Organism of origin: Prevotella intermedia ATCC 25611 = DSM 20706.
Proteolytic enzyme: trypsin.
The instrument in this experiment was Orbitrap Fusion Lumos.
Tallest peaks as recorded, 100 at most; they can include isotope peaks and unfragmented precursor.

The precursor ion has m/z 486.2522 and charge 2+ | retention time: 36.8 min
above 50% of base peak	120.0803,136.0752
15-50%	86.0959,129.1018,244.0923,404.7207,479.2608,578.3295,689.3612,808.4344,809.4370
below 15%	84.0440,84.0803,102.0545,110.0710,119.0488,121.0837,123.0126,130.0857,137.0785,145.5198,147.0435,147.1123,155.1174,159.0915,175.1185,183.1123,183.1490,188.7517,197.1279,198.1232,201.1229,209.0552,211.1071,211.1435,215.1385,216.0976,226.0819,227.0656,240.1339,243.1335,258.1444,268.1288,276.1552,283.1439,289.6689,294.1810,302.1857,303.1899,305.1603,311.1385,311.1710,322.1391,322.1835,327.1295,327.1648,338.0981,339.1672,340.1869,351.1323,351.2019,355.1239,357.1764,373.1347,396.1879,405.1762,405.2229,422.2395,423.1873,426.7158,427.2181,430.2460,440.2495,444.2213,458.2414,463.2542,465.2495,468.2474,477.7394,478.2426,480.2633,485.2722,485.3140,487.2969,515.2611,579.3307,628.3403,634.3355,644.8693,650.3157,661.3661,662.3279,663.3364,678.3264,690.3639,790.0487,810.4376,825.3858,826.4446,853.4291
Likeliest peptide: YFT[-18.0106]VGAGFK
Match probability: 90%
Precursor mass error: -1.4 ppm | Share of listed intensity explained: 58% | Residues the ladder does not order: none
Fragment assignments:
* 136.0752 = immonium Y
* 120.0803 = immonium F
* 808.4344 = y8
* 479.2608 = y5
* 129.1018 = y1-18
* 809.4370 = y8 iso1
* 404.7207 = y8^2
* 578.3295 = y6
* 147.1123 = y1
* 130.0857 = y1-17
* 84.0803 = immonium K-17
* 351.2019 = y3
* 137.0785 = immonium Y iso1
* 422.2395 = y4
* 294.1810 = y2
* 405.2229 = y8^2 iso1
* 183.1123 = int T[-18.0106]V
* 155.1174 = int T[-18.0106]V-28
* 480.2633 = y5 iso1
* 477.7394 = p-17^2
* 579.3307 = y6 iso1
* 121.0837 = immonium F iso1
* 311.1385 = b2
* 283.1439 = a2
* 810.4376 = y8 iso2
* 289.6689 = y6^2
* 678.3264 = b7
* 661.3661 = y7
* 240.1339 = y5^2
* 478.2426 = p-17^2 iso1
* 825.3858 = b8
* 322.1835 = y7-18^2
* 311.1710 = int T[-18.0106]VGA